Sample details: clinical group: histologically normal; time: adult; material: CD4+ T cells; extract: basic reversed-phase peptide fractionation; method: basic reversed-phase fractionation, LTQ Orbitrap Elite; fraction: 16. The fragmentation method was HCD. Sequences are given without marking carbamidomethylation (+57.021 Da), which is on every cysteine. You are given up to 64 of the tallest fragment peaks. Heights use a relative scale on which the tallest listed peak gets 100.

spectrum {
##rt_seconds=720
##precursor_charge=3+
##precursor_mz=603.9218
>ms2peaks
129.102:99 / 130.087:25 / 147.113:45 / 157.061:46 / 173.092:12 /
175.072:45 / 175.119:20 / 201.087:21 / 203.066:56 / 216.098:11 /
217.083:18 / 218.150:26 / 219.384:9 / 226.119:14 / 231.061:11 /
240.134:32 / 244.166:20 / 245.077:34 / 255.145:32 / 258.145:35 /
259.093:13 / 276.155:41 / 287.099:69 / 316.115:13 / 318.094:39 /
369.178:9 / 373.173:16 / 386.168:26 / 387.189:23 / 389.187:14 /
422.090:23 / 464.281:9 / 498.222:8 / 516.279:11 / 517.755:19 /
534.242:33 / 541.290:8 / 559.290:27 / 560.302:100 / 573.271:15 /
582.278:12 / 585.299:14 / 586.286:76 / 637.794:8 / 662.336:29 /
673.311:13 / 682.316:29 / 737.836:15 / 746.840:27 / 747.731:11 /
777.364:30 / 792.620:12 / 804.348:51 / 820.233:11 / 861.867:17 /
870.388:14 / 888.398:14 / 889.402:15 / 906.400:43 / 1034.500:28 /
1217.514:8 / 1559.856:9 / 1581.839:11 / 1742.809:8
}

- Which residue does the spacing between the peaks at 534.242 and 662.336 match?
  gap=128.094; residue=lysine (K); residue mass=128.095

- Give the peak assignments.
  [(147.11, "y1"), (276.16, "y2"), (534.24, "y4"), (662.34, "y5"), (777.36, "y6"), (389.19, "y6(2+)"), (906.40, "y7"), (1034.50, "y8"), (517.76, "y8(2+)"), (582.28, "y9(2+)"), (682.32, "y11(2+)"), (746.84, "y12(2+)"), (804.35, "y13(2+)"), (861.87, "y14(2+)"), (203.07, "b2"), (318.09, "b3"), (129.10, "y1-H2O"), (130.09, "y1-NH3"), (258.15, "y2-H2O"), (387.19, "y3-H2O"), (888.40, "y7-H2O"), (573.27, "y9-H2O(2+)"), (637.79, "y10-H2O(2+)"), (673.31, "y11-H2O(2+)"), (737.84, "y12-H2O(2+)"), (175.07, "a2"), (173.09, "internal-EA-CO"), (201.09, "internal-EA"), (217.08, "internal-DE-CO"), (231.06, "internal-DD"), (245.08, "internal-DE"), (259.09, "internal-EE"), (316.12, "internal-DEA"), (373.17, "internal-KED"), (889.40, "y7-H2O 13C")]

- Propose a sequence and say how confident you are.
  SDDEAEEKEDKEEEK
Certainty: 99%